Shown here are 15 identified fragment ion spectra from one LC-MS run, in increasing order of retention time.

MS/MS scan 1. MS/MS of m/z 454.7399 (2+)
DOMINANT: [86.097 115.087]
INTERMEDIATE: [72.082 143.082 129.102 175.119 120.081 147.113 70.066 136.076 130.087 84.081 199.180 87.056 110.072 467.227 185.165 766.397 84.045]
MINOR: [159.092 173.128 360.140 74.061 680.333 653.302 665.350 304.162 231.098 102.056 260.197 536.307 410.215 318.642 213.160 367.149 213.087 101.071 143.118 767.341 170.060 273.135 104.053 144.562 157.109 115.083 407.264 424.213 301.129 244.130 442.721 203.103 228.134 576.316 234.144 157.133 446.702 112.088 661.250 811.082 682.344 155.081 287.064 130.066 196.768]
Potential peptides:
1. AATEEFIK 99%
Share of listed intensity explained: 56%
Interpreted peaks: 147.113 is y1 +K; 260.197 is y2 +I; 407.264 is y3 +F; 536.307 is y4 +E; 665.350 is y5 +E; 766.397 is y6 +T; 143.082 is b2 +AA; 244.130 is b3 +T; 129.102 is y1-H2O; 130.087 is y1-NH3; 410.215 is y7-H2O²⁺; 115.087 is a2; 203.103 is internal TE-CO; 213.087 is internal TE-H2O; 231.098 is internal TE; 360.140 is internal TEE; 74.061 is imm T; 84.045 is imm E-H2O; 84.081 is imm K-NH3; 86.097 is imm L/I; 102.056 is imm E; 120.081 is imm F

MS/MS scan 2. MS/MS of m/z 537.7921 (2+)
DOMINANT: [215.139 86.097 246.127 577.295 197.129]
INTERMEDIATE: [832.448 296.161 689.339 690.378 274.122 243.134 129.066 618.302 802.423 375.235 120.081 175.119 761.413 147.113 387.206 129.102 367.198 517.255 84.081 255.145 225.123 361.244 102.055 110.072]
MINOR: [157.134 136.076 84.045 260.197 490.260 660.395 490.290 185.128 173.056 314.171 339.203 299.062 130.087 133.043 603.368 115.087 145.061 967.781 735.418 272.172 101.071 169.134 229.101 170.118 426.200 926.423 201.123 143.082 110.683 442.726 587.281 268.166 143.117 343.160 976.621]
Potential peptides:
1. EIAALSDTVR 99%
Share of listed intensity explained: 51%
Interpreted peaks: 175.119 is y1 +R; 375.235 is y3 +TV; 490.260 is y4 +D; 577.295 is y5 +S; 690.378 is y6 +L; 761.413 is y7 +A; 832.448 is y8 +A; 243.134 is b2 +EI; 314.171 is b3 +A; 225.123 is b2-H2O; 296.161 is b3-H2O; 367.198 is b4-H2O; 102.055 is a1; 215.139 is a2; 115.087 is internal AA-CO; 143.082 is internal AA; 157.134 is internal IA-CO; 185.128 is internal IA; 201.123 is internal LS; 84.045 is imm E-H2O; 86.097 is imm L/I
Further peaks fit a co-eluting peptide: C[Carbamidomethyl]LIATGGMPR, charge 2, m/z 538.27; its peaks: 272.172 is y2; 274.122 is b2; 387.206 is b3; 517.255 is y5; 618.302 is y6; 689.339 is y7; 802.423 is y8

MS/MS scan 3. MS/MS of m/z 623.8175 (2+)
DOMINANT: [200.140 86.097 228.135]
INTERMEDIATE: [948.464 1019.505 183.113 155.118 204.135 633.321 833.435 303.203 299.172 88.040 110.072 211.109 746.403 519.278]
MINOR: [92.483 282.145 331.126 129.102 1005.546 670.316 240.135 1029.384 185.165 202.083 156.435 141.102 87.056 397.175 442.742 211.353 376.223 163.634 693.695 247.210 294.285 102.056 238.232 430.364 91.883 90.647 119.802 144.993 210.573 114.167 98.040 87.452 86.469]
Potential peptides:
1. NLADSINSEVGK 99%
Share of listed intensity explained: 70%
Species: Dicentrarchus labrax
Interpreted peaks: 204.135 is y2 +GK; 303.203 is y3 +V; 519.278 is y5 +SE; 633.321 is y6 +N; 746.403 is y7 +I; 833.435 is y8 +S; 948.464 is y9 +D; 1019.505 is y10 +A; 228.135 is b2 +NL; 299.172 is b3 +A; 129.102 is y1-H2O; 211.109 is b2-NH3; 282.145 is b3-NH3; 397.175 is b4-NH3; 87.056 is a1; 200.140 is a2; 202.083 is internal NS; 331.126 is internal NSE; 86.097 is imm L/I; 88.040 is imm D; 102.056 is imm E

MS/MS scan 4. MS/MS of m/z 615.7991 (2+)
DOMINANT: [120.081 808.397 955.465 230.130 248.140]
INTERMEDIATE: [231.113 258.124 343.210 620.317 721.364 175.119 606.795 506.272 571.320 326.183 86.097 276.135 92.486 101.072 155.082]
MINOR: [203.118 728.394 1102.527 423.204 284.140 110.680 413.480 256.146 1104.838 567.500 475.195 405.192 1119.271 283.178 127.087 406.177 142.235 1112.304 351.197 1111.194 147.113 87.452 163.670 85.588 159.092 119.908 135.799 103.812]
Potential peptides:
1. QFFSTNYPAR 99%
Share of listed intensity explained: 67%
Species: Dicentrarchus labrax
Interpreted peaks: 175.119 is y1 +R; 343.210 is y3 +PA; 506.272 is y4 +Y; 620.317 is y5 +N; 721.364 is y6 +T; 808.397 is y7 +S; 955.465 is y8 +F; 1102.527 is y9 +F; 276.135 is b2 +QF; 423.204 is b3 +F; 326.183 is y3-NH3; 258.124 is b2-H2O; 405.192 is b3-H2O; 406.177 is b3-NH3; 101.072 is a1; 248.140 is a2; 606.795 is parent-H2O²⁺; 120.081 is imm F

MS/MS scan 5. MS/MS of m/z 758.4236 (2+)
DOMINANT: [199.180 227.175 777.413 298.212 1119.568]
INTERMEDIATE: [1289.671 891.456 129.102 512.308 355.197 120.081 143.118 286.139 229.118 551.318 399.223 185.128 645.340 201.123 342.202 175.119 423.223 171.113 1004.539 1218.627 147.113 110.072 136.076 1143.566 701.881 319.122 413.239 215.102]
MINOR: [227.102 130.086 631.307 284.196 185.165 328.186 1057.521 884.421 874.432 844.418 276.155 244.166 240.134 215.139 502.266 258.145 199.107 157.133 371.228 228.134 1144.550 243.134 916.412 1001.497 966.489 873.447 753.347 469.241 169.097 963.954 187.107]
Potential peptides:
1. IIAVDINPEKFEK 99%
Share of listed intensity explained: 82%
Species: Dicentrarchus labrax
Interpreted peaks: 147.113 is y1 +K; 276.155 is y2 +E; 423.223 is y3 +F; 551.318 is y4 +K; 777.413 is y6 +PE; 891.456 is y7 +N; 1004.539 is y8 +I; 1119.568 is y9 +D; 1218.627 is y10 +V; 1289.671 is y11 +A; 645.340 is y11²⁺; 701.881 is y12²⁺ +I; 227.175 is b2 +II; 298.212 is b3 +A; 512.308 is b5 +VD; 129.102 is y1-H2O; 130.086 is y1-NH3; 258.145 is y2-H2O; 873.447 is y7-H2O; 874.432 is y7-NH3; 199.180 is a2; 143.118 is internal AV-CO; 157.133 is internal IA-CO; 171.113 is internal AV; 185.128 is internal IA; 187.107 is internal VD-CO; 199.107 is internal PE-CO; 201.123 is internal DI-CO; 215.102 is internal VD; 227.102 is internal PE; 228.134 is internal IN; 229.118 is internal DI; 284.196 is internal IAV; 286.139 is internal AVD; 328.186 is internal VDI; 355.197 is internal PEK; 399.223 is internal IAVD; 469.241 is internal NPEK; 502.266 is internal PEKF; 631.307 is internal PEKFE; 120.081 is imm F

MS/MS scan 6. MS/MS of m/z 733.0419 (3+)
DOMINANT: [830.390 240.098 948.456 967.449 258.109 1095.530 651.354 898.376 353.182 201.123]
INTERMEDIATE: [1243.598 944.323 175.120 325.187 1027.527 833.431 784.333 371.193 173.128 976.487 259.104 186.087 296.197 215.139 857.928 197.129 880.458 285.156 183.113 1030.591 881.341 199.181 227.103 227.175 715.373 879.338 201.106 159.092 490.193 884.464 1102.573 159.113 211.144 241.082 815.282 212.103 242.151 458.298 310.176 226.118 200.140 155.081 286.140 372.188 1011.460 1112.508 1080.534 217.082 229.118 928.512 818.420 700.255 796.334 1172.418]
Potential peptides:
1. EQIISVGQVYIHPGWNSNR 90%
Share of listed intensity explained: 32%
Interpreted peaks: 175.120 is y1 +R; 830.390 is y7; 967.449 is y8 +H; 1080.534 is y9 +I; 1243.598 is y10 +Y; 258.109 is b2 +EQ; 371.193 is b3 +I; 240.098 is b2-H2O; 241.082 is b2-NH3; 353.182 is b3-H2O; 285.156 is internal VGQ; 372.188 is internal SVGQ; 159.092 is imm W
Further peaks fit a co-eluting peptide: MGHNEMDEPMFTQPLMYK, charge 3, m/z 733.65; its peaks: 310.176 is y2; 651.354 is y5; 700.255 is b6; 815.282 is b7; 880.458 is y7; 944.323 is b8; 1027.527 is y8; 1172.418 is b10

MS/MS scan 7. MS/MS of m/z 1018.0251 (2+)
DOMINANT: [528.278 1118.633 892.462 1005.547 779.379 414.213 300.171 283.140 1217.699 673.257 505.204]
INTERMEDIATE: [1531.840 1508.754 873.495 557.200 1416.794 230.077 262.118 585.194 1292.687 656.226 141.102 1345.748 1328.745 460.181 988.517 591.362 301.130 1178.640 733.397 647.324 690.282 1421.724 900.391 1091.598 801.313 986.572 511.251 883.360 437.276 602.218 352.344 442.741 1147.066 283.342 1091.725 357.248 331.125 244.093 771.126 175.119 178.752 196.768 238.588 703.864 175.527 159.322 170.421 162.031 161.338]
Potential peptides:
1. IWNLSENSTSSSTQLVLR 90%
Share of listed intensity explained: 14%
Species: Dicentrarchus labrax
Interpreted peaks: 175.119 is y1 +R; 1091.598 is y10; 1178.640 is y11 +S; 1292.687 is y12 +N; 1421.724 is y13 +E; 1508.754 is y14 +S; 300.171 is b2 +IW; 414.213 is b3 +N

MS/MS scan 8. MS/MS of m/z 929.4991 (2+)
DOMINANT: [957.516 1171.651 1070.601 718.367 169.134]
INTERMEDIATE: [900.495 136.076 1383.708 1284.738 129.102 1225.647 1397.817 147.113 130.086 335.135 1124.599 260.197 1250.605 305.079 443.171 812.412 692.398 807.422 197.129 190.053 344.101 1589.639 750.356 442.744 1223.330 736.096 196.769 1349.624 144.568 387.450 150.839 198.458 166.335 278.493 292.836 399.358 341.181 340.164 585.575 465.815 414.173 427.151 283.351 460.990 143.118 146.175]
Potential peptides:
1. GC[Carbamidomethyl]GSVIITLGPQGC[Carbamidomethyl]VVLK 90%
Share of listed intensity explained: 40%
Species: Dicentrarchus labrax
Interpreted peaks: 147.113 is y1 +K; 260.197 is y2 +L; 900.495 is y8; 957.516 is y9 +G; 1070.601 is y10 +L; 1171.651 is y11 +T; 1284.738 is y12 +I; 1397.817 is y13 +I; 129.102 is y1-H2O; 130.086 is y1-NH3; 344.101 is b4-H2O; 443.171 is b5-H2O; 340.164 is internal GPQG

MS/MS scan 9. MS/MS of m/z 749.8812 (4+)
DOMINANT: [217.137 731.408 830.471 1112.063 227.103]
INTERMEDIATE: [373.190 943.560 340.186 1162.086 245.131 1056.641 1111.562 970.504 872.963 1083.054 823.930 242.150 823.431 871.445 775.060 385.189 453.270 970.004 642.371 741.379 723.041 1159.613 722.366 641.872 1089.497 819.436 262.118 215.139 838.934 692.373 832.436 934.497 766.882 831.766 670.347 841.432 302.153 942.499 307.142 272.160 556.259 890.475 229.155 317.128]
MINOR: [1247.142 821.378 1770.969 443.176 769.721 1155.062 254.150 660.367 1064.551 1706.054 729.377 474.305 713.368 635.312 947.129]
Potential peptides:
1. MLQMGITGPEGHVLSRPEELEAEAVFR 90%
Share of listed intensity explained: 47%
Species: Dicentrarchus labrax
Interpreted peaks: 692.373 is y6; 934.497 is y8 +LE; 766.882 is y13²⁺; 823.431 is y14²⁺ +L; 872.963 is y15²⁺ +V; 970.004 is y17²⁺ +GH; 1083.054 is y19²⁺ +PE; 722.366 is y19³⁺; 1111.562 is y20²⁺ +G; 741.379 is y20³⁺; 1162.086 is y21²⁺ +T; 775.060 is y21³⁺; 1247.142 is y23²⁺ +GI; 831.766 is y23³⁺; 245.131 is b2 +ML; 373.190 is b3 +Q; 217.137 is a2; 254.150 is internal GIT-H2O; 272.160 is internal GIT; 302.153 is internal MGI; 317.128 is internal QMG; 823.930 is y14²⁺+i; 970.504 is y17²⁺+i; 1112.063 is y20²⁺+i

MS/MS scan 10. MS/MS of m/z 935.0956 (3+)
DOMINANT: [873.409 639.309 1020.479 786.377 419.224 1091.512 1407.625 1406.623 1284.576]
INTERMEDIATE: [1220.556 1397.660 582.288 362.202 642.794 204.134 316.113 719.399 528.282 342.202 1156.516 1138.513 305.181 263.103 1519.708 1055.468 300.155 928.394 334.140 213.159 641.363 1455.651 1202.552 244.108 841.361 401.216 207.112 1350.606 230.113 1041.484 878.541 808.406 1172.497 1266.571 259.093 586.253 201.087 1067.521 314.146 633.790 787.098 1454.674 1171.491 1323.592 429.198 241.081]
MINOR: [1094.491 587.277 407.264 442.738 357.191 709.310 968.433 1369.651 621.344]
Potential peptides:
1. IGWSLNHC[Carbamidomethyl]STQLGEEAFSFGYGGTGK 99%
Share of listed intensity explained: 76%
Species: Dicentrarchus labrax
Interpreted peaks: 204.134 is y2 +GK; 305.181 is y3 +T; 362.202 is y4 +G; 419.224 is y5 +G; 582.288 is y6 +Y; 639.309 is y7 +G; 786.377 is y8 +F; 873.409 is y9 +S; 1020.479 is y10 +F; 1091.512 is y11 +A; 1220.556 is y12 +E; 1406.623 is y14 +GE; 1519.708 is y15 +L; 357.191 is b3 +IGW; 808.406 is b7; 968.433 is b8 +C[Carbamidomethyl]; 1055.468 is b9 +S; 1156.516 is b10 +T; 1284.576 is b11 +Q; 642.794 is b11²⁺; 1397.660 is b12 +L; 1454.674 is b13 +G; 401.216 is y5-H2O; 1202.552 is y12-H2O; 1138.513 is b10-H2O; 1266.571 is b11-H2O; 633.790 is b11-H2O²⁺; 201.087 is internal EA; 230.113 is internal TQ; 241.081 is internal EE-H2O; 244.108 is internal GW; 259.093 is internal EE; 300.155 is internal LGE; 316.113 is internal GEE; 429.198 is internal LGEE; 1407.625 is y14+i

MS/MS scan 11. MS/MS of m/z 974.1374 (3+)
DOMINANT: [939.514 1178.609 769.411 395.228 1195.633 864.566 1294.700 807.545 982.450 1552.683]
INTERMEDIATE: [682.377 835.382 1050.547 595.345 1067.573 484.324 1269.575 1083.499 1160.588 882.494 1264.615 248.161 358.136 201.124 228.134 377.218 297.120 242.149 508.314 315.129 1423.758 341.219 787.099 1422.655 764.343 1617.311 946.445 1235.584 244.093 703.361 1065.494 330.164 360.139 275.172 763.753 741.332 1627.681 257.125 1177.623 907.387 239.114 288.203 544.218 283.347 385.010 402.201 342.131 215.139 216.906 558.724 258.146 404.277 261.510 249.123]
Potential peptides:
1. FKTEEEAFTWNNEVQQGLSSSIFTK 99%
Share of listed intensity explained: 62%
Species: Dicentrarchus labrax
Interpreted peaks: 248.161 is y2 +TK; 395.228 is y3 +F; 508.314 is y4 +I; 595.345 is y5 +S; 682.377 is y6 +S; 769.411 is y7 +S; 882.494 is y8 +L; 939.514 is y9 +G; 1067.573 is y10 +Q; 1195.633 is y11 +Q; 1294.700 is y12 +V; 377.218 is b3 +FKT; 764.343 is b6 +EEE; 835.382 is b7 +A; 982.450 is b8 +F; 1083.499 is b9 +T; 1269.575 is b10 +W; 1050.547 is y10-NH3; 1177.623 is y11-H2O; 1178.609 is y11-NH3; 1065.494 is b9-H2O; 201.124 is internal LS; 228.134 is internal VQ; 244.093 is internal NE; 249.123 is internal FT; 257.125 is internal QQ; 258.146 is internal GLS; 342.131 is internal TEE-H2O; 358.136 is internal NNE; 360.139 is internal TEE; 544.218 is internal WNNE

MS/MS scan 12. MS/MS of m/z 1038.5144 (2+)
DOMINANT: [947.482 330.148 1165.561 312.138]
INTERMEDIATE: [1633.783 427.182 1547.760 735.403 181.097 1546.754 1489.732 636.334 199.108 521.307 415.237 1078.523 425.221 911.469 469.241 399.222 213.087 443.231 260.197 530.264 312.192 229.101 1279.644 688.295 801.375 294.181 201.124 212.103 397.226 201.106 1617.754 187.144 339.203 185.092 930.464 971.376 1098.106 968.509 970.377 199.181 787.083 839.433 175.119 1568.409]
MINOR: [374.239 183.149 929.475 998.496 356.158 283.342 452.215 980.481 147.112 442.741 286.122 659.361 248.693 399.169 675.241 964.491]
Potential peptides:
1. MPTISGPNISMPDVDFNLK 99%
Share of listed intensity explained: 77%
Species: Dicentrarchus labrax
Interpreted peaks: 147.112 is y1 +K; 260.197 is y2 +L; 374.239 is y3 +N; 521.307 is y4 +F; 636.334 is y5 +D; 735.403 is y6 +V; 947.482 is y8 +PD; 1078.523 is y9 +M; 1165.561 is y10 +S; 1489.732 is y13 +PNI; 1546.754 is y14 +G; 1633.783 is y15 +S; 229.101 is b2 +MP; 330.148 is b3 +T; 443.231 is b4 +I; 530.264 is b5 +S; 911.469 is b9; 998.496 is b10 +S; 929.475 is y8-H2O; 930.464 is y8-NH3; 312.138 is b3-H2O; 425.221 is b4-H2O; 980.481 is b10-H2O; 201.106 is a2; 415.237 is a4; 181.097 is internal PT-H2O; 185.092 is internal PD-CO; 199.108 is internal PT; 201.124 is internal IS; 212.103 is internal PN; 213.087 is internal PD; 294.181 is internal PTI-H2O; 312.192 is internal PTI; 356.158 is internal SGPN; 399.222 is internal PTIS; 427.182 is internal PDVD; 688.295 is internal PDVDFN; 1547.760 is y14+i

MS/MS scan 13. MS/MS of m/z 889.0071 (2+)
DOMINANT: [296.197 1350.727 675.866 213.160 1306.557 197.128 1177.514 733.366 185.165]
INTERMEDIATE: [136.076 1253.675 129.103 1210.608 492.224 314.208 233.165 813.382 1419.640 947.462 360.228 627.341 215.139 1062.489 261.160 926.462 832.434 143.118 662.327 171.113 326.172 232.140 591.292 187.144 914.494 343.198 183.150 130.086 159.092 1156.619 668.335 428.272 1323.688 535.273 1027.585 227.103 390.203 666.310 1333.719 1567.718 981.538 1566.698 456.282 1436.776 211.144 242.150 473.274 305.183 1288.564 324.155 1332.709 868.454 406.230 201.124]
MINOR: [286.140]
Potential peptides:
1. LTVLPPELGNLDLTGPK 90%
Share of listed intensity explained: 37%
Species: Dicentrarchus labrax
Interpreted peaks: 914.494 is y9; 1027.585 is y10 +L; 1156.619 is y11 +E; 1253.675 is y12 +P; 627.341 is y12²⁺; 1350.727 is y13 +P; 675.866 is y13²⁺; 215.139 is b2 +LT; 314.208 is b3 +V; 129.103 is y1-H2O; 130.086 is y1-NH3; 1332.709 is y13-H2O; 197.128 is b2-H2O; 296.197 is b3-H2O; 187.144 is a2; 324.155 is internal PPE; 1333.719 is y13-H2O+i
Further peaks fit a co-eluting peptide: AVDFQDAQSYADDNSLLFMETSAK, charge 3, m/z 889.40; its peaks: 171.113 is b2; 286.140 is b3; 305.183 is y3; 406.230 is y4; 535.273 is y5; 666.310 is y6; 813.382 is y7; 926.462 is y8

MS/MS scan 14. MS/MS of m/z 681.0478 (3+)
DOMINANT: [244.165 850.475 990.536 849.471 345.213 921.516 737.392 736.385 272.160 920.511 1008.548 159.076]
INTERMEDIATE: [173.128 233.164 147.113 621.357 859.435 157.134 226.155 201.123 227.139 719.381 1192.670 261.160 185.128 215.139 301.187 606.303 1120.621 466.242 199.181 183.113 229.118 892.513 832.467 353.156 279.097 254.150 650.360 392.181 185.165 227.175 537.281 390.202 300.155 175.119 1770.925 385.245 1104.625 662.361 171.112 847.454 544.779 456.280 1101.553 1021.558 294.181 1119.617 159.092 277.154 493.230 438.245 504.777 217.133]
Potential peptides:
1. SALLASHGIASLALDYLTPK 99%
Share of listed intensity explained: 80%
Species: Dicentrarchus labrax
Interpreted peaks: 147.113 is y1 +K; 244.165 is y2 +P; 345.213 is y3 +T; 621.357 is y5 +YL; 736.385 is y6 +D; 849.471 is y7 +L; 920.511 is y8 +A; 1120.621 is y10 +SL; 159.076 is b2 +SA; 272.160 is b3 +L; 385.245 is b4 +L; 456.280 is b5 +A; 737.392 is b8 +SHG; 850.475 is b9 +I; 921.516 is b10 +A; 1008.548 is b11 +S; 504.777 is b11²⁺; 1192.670 is b13 +LA; 226.155 is y2-H2O; 227.139 is y2-NH3; 254.150 is b3-H2O; 662.361 is b7-H2O; 719.381 is b8-H2O; 832.467 is b9-H2O; 990.536 is b11-H2O; 157.134 is internal AL-CO; 171.112 is internal GI; 173.128 is internal SL-CO; 183.113 is internal SL-H2O; 185.128 is internal AL; 199.181 is internal LL-CO; 201.123 is internal SL; 215.139 is internal LT; 227.175 is internal LL; 229.118 is internal LD; 277.154 is internal YL; 279.097 is internal DY; 300.155 is internal ALD; 353.156 is internal ASHG; 392.181 is internal LDY; 493.230 is internal DYLT

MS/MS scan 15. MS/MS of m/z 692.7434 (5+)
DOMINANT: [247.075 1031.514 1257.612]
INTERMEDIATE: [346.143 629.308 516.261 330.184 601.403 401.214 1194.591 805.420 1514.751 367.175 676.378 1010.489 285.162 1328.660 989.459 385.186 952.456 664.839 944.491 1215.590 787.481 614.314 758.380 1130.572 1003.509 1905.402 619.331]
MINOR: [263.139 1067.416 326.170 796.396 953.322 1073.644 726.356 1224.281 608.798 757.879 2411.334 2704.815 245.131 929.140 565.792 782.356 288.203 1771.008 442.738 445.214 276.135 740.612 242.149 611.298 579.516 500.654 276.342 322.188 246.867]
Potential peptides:
1. DMVVMIPTWPLHRDPDLWPEPEEFKPER 90%
Share of listed intensity explained: 59%
Interpreted peaks: 401.214 is y3 +PER; 676.378 is y5 +FK; 805.420 is y6 +E; 1031.514 is y8 +PE; 516.261 is y8²⁺; 1257.612 is y10 +PE; 629.308 is y10²⁺; 726.356 is y17³⁺; 796.396 is y19³⁺ +PL; 247.075 is b2 +DM; 346.143 is b3 +V; 445.214 is b4 +V; 952.456 is b16²⁺; 1328.660 is y21-H2O²⁺; 245.131 is internal MI; 326.170 is internal PDL; 330.184 is internal MVV; 367.175 is internal PTW-H2O; 385.186 is internal PTW; 619.331 is internal PLHRD

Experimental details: The sample is from Dicentrarchus labrax. Sample conditions: material: liver; time: 85 days of feeding. The protein sample was treated with trypsin for digestion. The peptides were measured on Q Exactive.